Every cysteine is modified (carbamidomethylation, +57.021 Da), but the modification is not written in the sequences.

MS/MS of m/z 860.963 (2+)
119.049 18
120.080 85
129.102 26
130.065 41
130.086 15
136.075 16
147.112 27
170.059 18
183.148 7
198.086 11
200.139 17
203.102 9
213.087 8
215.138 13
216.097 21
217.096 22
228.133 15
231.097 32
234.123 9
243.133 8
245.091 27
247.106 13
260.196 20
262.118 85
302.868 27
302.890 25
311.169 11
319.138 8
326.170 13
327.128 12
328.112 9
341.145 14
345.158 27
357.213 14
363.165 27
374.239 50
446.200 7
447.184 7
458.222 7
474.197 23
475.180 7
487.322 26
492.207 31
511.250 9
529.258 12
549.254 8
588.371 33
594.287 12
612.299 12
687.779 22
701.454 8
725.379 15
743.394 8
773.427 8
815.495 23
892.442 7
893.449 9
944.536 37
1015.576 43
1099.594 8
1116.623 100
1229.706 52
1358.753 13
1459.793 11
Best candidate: FNTEITAENLTINLK
Confidence: 90%
Mods: none; Chemical formula: C76H125N19O26; Calculated mass: 1719.9043 Da; Explained intensity: 71%; Backbone bonds with an ion: 13 of 14; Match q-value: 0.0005; Protein's organism: Mus musculus; Order not shown by the fragments: F1-N2
Annotation: 120.080: immonium F, 129.102: y_1-H2O, 130.086: y_1-NH3, 147.112: y_1, 198.086: NT-H2O internal, 200.139: NL-CO internal, 203.102: TE-CO internal, 213.087: TE-H2O internal, 215.138: IT internal, 216.097: NT internal, 228.133: NL internal, 231.097: TE internal, 234.123: a_2, 243.133: EI internal, 245.091: b_2-NH3, 260.196: y_2, 262.118: b_2, 345.158: b_3-H2O, 357.213: y_3-NH3, 363.165: b_3, 374.239: y_3, 458.222: NTEI internal, 474.197: b_4-H2O, 475.180: b_4-NH3, 487.322: y_4, 492.207: b_4, 588.371: y_5, 701.454: y_6, 815.495: y_7, 944.536: y_8, 1015.576: y_9, 1099.594: y_10-NH3, 1116.623: y_10, 1229.706: y_11, 1358.753: y_12, 1459.793: y_13

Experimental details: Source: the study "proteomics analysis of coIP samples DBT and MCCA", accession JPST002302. Taxonomy: Mus musculus. The proteins underwent trypsin digestion. Spectra were recorded on Q Exactive using HCD fragmentation.